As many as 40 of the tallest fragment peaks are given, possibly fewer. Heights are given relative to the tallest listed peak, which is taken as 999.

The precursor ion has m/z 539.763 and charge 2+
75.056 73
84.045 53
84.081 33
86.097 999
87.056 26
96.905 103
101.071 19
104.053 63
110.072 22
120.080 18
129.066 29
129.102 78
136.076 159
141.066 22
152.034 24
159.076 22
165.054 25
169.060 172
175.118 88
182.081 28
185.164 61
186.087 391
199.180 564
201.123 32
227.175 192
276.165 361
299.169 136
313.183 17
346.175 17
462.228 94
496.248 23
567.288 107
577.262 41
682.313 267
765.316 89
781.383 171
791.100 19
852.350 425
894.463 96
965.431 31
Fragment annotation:
175.12  y1
276.17  y2
462.23  y4
577.26  y5
765.32  y7
852.35  y8
965.43  y9
227.18  b2
199.18  a2
201.12  LS internal
86.10  Imm-L/I
104.05  Imm-M
Proposed sequence: ILSGMDADTR
Match probability: 0.99
Modifications: none
Calculated mass: 1077.5125 Da
Intensity explained: 57%
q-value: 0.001
Precursor neutral mass: 1077.511 Da
Termini: one end was not made by the enzyme

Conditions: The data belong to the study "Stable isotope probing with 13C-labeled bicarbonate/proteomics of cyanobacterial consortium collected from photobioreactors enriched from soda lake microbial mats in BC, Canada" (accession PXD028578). Sample from Phormidium sp. OSCR. Sample conditions: material: cell pellet; treatment: 13C-bicarbonate (2% 13C); setting: stirred photobioreactor, 16:8 h light:dark. The digestion used trypsin. Fragment spectra were generated by HCD and measured on Q Exactive.